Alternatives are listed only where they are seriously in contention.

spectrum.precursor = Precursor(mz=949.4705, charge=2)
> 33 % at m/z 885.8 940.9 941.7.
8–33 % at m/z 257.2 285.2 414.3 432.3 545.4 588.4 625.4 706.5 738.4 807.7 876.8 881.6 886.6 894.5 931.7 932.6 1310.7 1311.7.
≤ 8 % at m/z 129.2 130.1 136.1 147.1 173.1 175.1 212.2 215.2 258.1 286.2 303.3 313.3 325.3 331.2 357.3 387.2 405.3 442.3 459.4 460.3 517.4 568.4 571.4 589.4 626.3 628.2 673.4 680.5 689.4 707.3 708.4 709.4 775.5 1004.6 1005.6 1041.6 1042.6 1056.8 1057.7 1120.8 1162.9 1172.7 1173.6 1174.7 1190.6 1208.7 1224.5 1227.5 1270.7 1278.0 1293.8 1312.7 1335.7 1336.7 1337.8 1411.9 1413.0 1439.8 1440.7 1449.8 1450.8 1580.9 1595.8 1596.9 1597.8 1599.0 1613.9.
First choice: HFFLYGEFPGDERRK
Estimated confidence: almost certain, 99%
Error: -0.4 ppm
Explained intensity: 47%
Bond coverage: 10 of 14
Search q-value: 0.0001
Measured neutral mass: 1896.926 Da
Order not shown by the fragments: H1-F2, G6-E7, P9-D11
Marked peaks:
129.2: y1-H2O
136.1: immonium Y
147.1: y1
257.2: a2
285.2: b2
303.3: y2
414.3: b3-H2O
432.3: b3
442.3: y3-NH3
459.4: y3
517.4: a4
545.4: b4
571.4: y4-NH3
588.4: y4
589.4: y4+i
680.5: a5
708.4: b5
807.7: y13^2
876.8: b14^2
894.5: b7
940.9: parent-H2O^2
1004.6: y8
1005.6: y8+i
1041.6: b8
1042.6: b8+i
1172.7: y10-H2O
1173.6: y10-NH3
1174.7: y10-NH3+i
1190.6: y10
1310.7: b11
1311.7: b11+i
1335.7: y11-H2O
1336.7: y11-NH3
1337.8: y11-NH3+i
1439.8: b12
1440.7: b12+i
1449.8: y12-NH3
1450.8: y12-NH3+i
1596.9: y13-NH3
1597.8: y13-NH3+i
1613.9: y13

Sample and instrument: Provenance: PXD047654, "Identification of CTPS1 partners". The sample was prepared from Homo sapiens. Recorded for this sample: strain: HEK293T; material: cells; extract: GFP-Trap immunoprecipitate, on-bead tryptic digest. The peptides result from digestion with trypsin. Which instrument and fragmentation? Orbitrap Fusion and HCD. Expect fragment mass errors of up to 0.5 m/z.